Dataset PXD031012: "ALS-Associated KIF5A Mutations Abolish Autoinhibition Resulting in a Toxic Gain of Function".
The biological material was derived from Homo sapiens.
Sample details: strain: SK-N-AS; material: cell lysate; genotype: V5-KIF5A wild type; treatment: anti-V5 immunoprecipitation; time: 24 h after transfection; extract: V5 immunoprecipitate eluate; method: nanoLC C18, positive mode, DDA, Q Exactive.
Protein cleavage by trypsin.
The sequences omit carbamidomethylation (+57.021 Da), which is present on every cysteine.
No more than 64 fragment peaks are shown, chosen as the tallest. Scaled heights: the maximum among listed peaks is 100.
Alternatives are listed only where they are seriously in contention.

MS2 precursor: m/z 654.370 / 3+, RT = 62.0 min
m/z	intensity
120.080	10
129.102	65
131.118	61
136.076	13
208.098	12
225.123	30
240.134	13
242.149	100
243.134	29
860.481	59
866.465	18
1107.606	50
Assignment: LQLELEKLQADYEKLK, 0.60
Matched peaks:
y1-H2O	129.102
Imm-Y	136.076
b2-NH3	225.123
b2	242.149
internal LE	243.134
y14 2+	860.481
y7	866.465
y9	1107.606